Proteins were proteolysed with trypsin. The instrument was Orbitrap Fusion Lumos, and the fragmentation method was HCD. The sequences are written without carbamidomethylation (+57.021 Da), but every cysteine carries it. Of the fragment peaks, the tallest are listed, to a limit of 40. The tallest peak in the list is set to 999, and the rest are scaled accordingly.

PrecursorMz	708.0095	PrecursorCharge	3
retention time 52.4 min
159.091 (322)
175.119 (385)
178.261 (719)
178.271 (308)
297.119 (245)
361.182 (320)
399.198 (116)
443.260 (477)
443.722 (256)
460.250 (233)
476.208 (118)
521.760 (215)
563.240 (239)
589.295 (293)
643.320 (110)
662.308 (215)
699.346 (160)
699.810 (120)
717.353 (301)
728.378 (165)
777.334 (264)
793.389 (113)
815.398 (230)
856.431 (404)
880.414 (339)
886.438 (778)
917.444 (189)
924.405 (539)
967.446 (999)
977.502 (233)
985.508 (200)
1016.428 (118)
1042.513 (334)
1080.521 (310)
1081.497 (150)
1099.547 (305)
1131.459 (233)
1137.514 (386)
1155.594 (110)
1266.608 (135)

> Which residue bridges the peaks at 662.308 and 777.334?
Gap 115.026: aspartate (D), residue mass 115.027.

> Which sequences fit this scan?
RGTGGVDTAAVGGVFDVSN[Deamidated]ADR 0.99

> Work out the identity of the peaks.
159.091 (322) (?)
175.119 (385) (y1)
178.261 (719) (?)
178.271 (308) (?)
297.119 (245) (?)
361.182 (320) (y3)
399.198 (116) (b9-H2O^2)
443.260 (477) (?)
443.722 (256) (b10^2)
460.250 (233) (?)
476.208 (118) (y4)
521.760 (215) (?)
563.240 (239) (y5)
589.295 (293) (?)
643.320 (110) (b7)
662.308 (215) (y6)
699.346 (160) (?)
699.810 (120) (?)
717.353 (301) (?)
728.378 (165) (?)
777.334 (264) (y7)
793.389 (113) (?)
815.398 (230) (b9)
856.431 (404) (?)
880.414 (339) (?)
886.438 (778) (b10)
917.444 (189) (?)
924.405 (539) (y8)
967.446 (999) (?)
977.502 (233) (?)
985.508 (200) (b11)
1016.428 (118) (?)
1042.513 (334) (?)
1080.521 (310) (?)
1081.497 (150) (?)
1099.547 (305) (b13)
1131.459 (233) (?)
1137.514 (386) (y11)
1155.594 (110) (?)
1266.608 (135) (?)

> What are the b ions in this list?
b7, b9, b10, b11 and b13.

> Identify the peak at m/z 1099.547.
The ion at m/z 1099.547 is b13, corresponding to the first 13 residues (RGTGGVDTAAVGG), charge 1+.

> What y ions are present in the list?
y1, y3, y4, y5, y6, y7, y8 and y11.

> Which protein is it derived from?
Creatine kinase B-type (CKB, A0A096NJY5, Papio anubis), residues 332 to 353.